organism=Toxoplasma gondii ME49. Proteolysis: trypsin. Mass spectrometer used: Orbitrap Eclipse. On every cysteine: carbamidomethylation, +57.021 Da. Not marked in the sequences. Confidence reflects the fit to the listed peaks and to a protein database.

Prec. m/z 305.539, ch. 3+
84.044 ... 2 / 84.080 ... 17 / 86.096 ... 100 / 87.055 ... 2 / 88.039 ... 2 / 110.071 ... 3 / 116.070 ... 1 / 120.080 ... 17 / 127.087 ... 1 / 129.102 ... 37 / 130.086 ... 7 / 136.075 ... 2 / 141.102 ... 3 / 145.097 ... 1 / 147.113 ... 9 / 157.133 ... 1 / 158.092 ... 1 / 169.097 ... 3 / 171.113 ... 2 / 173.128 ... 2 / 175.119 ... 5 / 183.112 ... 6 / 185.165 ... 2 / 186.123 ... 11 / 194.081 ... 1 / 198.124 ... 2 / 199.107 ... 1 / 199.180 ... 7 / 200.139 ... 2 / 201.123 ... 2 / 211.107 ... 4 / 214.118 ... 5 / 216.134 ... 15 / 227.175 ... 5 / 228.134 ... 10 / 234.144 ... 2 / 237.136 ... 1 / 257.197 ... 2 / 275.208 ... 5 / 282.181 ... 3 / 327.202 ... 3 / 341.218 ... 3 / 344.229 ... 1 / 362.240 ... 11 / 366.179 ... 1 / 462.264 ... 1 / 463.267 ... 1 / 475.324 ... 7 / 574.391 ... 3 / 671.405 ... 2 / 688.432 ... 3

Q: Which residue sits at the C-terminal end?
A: K, lysine.

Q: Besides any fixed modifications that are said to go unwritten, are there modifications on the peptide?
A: No reportable modification.

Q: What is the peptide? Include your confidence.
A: ILNVISKK
Match probability: 99%

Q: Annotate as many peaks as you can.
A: imm K-NH3 at 84.080 | imm L/I at 86.096 | imm N at 87.055 | y1-H2O at 129.102 | y1-NH3 at 130.086 | y1 at 147.113 | IS-CO internal at 173.128 | IS-H2O internal at 183.112 | NV-CO internal at 186.123 | SK-H2O internal at 198.124 | a2 at 199.180 | LN-CO internal at 200.139 | IS internal at 201.123 | NV internal at 214.118 | SK internal at 216.134 | b2 at 227.175 | LN internal at 228.134 | y2-H2O at 257.197 | y2 at 275.208 | LNV internal at 327.202 | b3 at 341.218 | y3-H2O at 344.229 | y3 at 362.240 | y4 at 475.324 | y5 at 574.391 | y6-NH3 at 671.405 | y6 at 688.432

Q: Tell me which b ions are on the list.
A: b2 and b3.

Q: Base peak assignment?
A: Identity of m/z 86.096: imm L/I - the immonium ion of leucine or isoleucine.